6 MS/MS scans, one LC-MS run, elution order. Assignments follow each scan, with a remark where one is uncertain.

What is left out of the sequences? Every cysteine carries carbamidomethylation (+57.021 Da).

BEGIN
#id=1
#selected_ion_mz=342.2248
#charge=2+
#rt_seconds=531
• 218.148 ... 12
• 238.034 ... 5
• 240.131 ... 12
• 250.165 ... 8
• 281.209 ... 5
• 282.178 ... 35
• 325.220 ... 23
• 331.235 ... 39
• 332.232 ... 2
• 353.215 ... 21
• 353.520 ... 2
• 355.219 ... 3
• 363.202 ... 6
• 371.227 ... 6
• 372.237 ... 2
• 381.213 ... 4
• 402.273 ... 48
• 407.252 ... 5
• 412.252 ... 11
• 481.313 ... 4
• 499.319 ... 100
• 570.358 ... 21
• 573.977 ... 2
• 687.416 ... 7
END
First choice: IAPAIAK
Probability correct: 80%
Other possibilities: LAPIAAK - 10%
The evidence is split between these peptides.
Assigned peaks (first sequence):
499.319	y5
402.273	y4
331.235	y3
282.178	b3
325.220	a4
353.215	b4
570.358	y6
240.131	int(APA)
218.148	y2
250.165	y5++

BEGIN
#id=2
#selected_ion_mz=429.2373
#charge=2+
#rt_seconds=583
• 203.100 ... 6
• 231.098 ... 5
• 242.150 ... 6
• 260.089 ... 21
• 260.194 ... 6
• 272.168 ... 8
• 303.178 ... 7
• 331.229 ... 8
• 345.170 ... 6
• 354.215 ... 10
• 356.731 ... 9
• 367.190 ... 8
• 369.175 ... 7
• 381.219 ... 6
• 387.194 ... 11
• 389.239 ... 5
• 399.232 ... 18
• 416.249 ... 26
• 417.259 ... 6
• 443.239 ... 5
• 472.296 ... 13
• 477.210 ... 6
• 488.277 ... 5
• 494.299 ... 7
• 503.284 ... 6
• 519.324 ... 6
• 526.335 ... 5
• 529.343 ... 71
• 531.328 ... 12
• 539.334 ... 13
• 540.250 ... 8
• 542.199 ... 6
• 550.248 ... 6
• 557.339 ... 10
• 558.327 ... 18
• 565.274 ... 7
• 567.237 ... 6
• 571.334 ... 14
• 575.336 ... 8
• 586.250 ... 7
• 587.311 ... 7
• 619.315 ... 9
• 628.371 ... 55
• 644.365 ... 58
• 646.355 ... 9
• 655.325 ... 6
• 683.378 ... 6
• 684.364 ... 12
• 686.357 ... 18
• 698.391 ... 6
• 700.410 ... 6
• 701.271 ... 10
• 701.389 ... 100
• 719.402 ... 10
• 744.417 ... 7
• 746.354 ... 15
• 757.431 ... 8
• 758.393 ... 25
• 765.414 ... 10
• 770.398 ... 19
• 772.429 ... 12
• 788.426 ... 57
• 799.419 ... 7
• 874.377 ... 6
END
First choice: unidentified

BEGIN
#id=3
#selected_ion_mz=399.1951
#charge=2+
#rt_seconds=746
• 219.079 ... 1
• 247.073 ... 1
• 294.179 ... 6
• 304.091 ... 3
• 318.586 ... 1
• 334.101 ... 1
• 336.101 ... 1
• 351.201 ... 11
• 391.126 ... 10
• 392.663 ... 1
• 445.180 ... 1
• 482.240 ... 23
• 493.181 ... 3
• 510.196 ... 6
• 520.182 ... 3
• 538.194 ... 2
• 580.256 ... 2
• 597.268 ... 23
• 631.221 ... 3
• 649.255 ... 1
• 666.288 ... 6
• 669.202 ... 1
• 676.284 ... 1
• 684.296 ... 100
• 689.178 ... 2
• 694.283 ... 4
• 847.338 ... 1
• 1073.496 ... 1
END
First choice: LSDMGFK
Probability correct: 98%
Assigned peaks:
684.296	y6
482.240	y4
597.268	y5
351.201	y3
391.126	int(SDMG)
666.288	y6-H2O
294.179	y2
247.073	int(DM)
219.079	int(DM-CO)

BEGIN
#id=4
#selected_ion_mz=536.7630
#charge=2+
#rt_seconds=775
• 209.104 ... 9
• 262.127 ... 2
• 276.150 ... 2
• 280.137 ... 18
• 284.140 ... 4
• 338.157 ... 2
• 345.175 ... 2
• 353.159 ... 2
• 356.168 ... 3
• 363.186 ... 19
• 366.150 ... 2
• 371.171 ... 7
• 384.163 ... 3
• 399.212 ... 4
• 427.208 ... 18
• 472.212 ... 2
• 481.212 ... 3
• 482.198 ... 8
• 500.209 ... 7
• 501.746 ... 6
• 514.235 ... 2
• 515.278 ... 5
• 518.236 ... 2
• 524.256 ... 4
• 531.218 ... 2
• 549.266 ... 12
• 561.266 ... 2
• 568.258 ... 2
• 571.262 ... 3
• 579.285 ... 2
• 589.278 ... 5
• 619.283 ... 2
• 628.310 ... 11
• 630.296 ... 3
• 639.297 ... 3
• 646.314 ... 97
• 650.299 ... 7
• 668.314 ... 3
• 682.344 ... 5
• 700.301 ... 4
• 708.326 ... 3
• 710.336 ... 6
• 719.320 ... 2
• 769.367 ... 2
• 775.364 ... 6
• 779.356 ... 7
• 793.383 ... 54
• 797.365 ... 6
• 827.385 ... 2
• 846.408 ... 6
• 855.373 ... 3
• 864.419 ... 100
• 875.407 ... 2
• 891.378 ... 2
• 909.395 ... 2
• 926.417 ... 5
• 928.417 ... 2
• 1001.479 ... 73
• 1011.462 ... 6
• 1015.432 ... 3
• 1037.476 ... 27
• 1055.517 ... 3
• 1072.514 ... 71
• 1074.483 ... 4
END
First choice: AHAFPWSEK
Probability correct: 99%
Assigned peaks:
864.419	y7
646.314	y5
1001.479	y8
1072.514	p
793.383	y6
363.186	y3
280.137	b3
427.208	b4
549.266	y4
628.310	y5-H2O
209.104	b2
500.209	int(PWSE)
779.356	b7-H2O
371.171	int(PWS)
846.408	y7-H2O
775.364	y6-H2O
797.365	b7
710.336	b6
926.417	b8
682.344	a6
284.140	int(PW)
399.212	a4
524.256	b5
356.168	int(HAF)
353.159	int(PWS-H2O)
276.150	y2
262.127	b3-H2O
345.175	y3-H2O
518.236	int(FPWS)

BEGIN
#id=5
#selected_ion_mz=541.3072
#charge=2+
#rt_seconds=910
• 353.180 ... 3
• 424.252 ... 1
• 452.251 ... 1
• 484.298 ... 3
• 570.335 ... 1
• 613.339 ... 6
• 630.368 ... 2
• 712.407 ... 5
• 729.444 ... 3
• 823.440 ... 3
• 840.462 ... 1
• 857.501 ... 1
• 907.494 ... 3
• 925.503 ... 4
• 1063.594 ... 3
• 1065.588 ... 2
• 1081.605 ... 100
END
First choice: [Gln->pyro-Glu]-QIQVEGLRR
Probability correct: 99%
Assigned peaks:
1081.605	p
613.339	y5-NH3
712.407	y6-NH3
353.180	b3
907.494	b8
484.298	y4-NH3
729.444	y6
630.368	y5
857.501	y7
452.251	b4
840.462	y7-NH3

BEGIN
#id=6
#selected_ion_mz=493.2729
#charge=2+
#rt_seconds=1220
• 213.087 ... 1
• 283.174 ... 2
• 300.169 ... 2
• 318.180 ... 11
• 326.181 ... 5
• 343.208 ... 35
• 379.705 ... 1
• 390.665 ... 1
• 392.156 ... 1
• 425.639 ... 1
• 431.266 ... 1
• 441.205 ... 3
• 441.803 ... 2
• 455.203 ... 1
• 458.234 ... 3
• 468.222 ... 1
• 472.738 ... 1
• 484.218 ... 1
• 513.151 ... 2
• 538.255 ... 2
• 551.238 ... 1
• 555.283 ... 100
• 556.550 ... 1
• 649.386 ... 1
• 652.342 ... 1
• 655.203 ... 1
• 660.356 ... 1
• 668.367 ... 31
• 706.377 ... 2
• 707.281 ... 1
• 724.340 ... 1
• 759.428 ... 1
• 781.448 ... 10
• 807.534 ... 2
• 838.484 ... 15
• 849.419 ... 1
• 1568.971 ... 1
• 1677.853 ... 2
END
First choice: FGLLPDPAR
Probability correct: 99%
Assigned peaks:
555.283	y5
343.208	y3
668.367	y6
838.484	y8
318.180	b3
781.448	y7
326.181	y3-NH3
458.234	y4
441.205	y4-NH3
538.255	y5-NH3
300.169	b3-H2O
213.087	int(PD)
431.266	b4

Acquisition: Digestion enzyme: trypsin. Acquisition was done on timsTOF Pro.